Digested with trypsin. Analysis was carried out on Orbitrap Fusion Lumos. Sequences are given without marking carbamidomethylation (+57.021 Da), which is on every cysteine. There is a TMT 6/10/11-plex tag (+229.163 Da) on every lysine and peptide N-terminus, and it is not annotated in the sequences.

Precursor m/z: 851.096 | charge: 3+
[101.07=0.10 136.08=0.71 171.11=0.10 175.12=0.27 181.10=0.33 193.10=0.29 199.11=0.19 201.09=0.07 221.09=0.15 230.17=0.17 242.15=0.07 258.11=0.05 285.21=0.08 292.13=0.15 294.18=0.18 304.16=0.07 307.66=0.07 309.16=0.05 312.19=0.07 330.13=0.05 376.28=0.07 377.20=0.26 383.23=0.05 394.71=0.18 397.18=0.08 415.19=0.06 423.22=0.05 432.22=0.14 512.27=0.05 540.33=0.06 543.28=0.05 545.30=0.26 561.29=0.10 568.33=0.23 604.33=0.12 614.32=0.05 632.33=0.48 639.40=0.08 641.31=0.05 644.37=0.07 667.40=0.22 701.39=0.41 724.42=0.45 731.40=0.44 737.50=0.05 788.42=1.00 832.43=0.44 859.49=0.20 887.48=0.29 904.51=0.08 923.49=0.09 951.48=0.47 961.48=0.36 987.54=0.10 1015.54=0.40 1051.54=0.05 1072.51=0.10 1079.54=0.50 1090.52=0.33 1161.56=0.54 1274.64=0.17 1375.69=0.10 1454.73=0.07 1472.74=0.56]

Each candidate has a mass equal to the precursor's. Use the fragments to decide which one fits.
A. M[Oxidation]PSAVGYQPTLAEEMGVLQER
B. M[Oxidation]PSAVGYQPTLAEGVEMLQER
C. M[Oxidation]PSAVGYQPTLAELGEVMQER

A fits best. For the b and y ions, the match counts are 20 for A, 17 for B and 16 for C.

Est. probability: 0.99
Ions assigned: 175.12 (y1 +R); 304.16 (y2 +E); 432.22 (y3 +Q); 545.30 (y4 +L); 644.37 (y5 +V); 701.39 (y6 +G); 832.43 (y7 +M); 961.48 (y8 +E); 1090.52 (y9 +E); 1161.56 (y10 +A); 1274.64 (y11 +L); 1375.69 (y12 +T); 1472.74 (y13 +P); 377.20 (b1 +M[Oxidation]); 561.29 (b3 +PS); 632.33 (b4 +A); 731.40 (b5 +V); 788.42 (b6 +G); 951.48 (b7 +Y); 1079.54 (b8 +Q); 415.19 (y3-17); 1072.51 (y9-18); 1454.73 (y13-18); 543.28 (b3-18); 568.33 (b4-64); 614.32 (b4-18); 667.40 (b5-64); 724.42 (b6-64); 887.48 (b7-64); 1015.54 (b8-64); 604.33 (a4); 923.49 (a7); 1051.54 (a8); 171.11 (AV internal); 181.10 (PT-18 internal); 193.10 (GY-28 internal); 199.11 (PT internal); 201.09 (AE internal); 221.09 (GY internal); 242.15 (LQ internal); 258.11 (QE internal); 292.13 (YQ internal); 294.18 (PTL-18 internal); 312.19 (PTL internal); 330.13 (AEE internal); 383.23 (PTLA internal); 512.27 (PTLAE internal); 641.31 (PTLAEE internal); 101.07 (Imm-Q); 136.08 (Imm-Y); 230.17 (tag ion)